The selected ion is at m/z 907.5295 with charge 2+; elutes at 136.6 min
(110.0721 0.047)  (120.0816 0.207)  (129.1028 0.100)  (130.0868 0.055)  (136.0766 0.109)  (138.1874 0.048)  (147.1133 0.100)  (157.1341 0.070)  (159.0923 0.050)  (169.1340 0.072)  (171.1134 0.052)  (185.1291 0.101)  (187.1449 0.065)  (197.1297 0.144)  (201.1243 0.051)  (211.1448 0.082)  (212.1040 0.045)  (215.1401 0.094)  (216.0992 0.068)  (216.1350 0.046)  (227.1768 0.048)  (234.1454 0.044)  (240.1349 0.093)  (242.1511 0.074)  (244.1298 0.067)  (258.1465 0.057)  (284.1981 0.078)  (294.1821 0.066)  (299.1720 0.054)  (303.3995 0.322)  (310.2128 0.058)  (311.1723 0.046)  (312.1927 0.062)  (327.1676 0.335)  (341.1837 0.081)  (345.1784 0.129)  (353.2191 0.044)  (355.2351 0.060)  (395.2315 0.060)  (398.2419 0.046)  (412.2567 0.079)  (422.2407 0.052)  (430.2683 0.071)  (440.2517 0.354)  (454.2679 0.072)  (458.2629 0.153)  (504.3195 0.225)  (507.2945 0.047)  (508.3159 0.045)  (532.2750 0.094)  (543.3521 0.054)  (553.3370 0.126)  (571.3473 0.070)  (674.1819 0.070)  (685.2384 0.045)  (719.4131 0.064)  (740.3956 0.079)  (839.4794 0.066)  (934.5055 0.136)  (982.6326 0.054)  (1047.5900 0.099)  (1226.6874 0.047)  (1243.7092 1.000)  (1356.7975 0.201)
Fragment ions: 1243.7092 (y11); 440.2517 (b5-18); 327.1676 (b4-18); 504.3195 (y4); 120.0816 (immonium F); 1356.7975 (y12); 458.2629 (b5); 197.1297 (PV internal); 934.5055 (y8); 345.1784 (b4); 553.3370 (b6-18); 147.1133 (y1); 129.1028 (y1-18); 1047.5900 (y9); 215.1401 (TI internal); 240.1349 (GVT-18 internal); 211.1448 (LP internal); 169.1340 (PV-28 internal); 430.2683 (a5); 571.3473 (b6); 216.0992 (SQ internal); 244.1298 (b3); 294.1821 (y2); 187.1449 (TI-28 internal); 719.4131 (y6); 310.2128 (LPV internal); 258.1465 (GVT internal); 130.0868 (y1-17); 543.3521 (a6); 201.1243 (VT internal); 227.1768 (IL internal); 1226.6874 (y11-17); 216.1350 (a3)
Rank 1: SGVTILPVLSQSQPLFK (99%)
Modified residues: none | Formula: C84H140N20O24 | Monoisotopic mass: 1813.0349 Da | Error: +5.2 ppm | Bonds covered: 10 of 16 | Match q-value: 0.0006 | Measured neutral mass: 1813.044 Da | Cleavage: one end was not made by the enzyme

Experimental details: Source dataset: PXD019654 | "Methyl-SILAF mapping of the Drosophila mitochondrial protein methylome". This one is from Drosophila melanogaster. Protein digestion was performed with trypsin. Frag. method: HCD.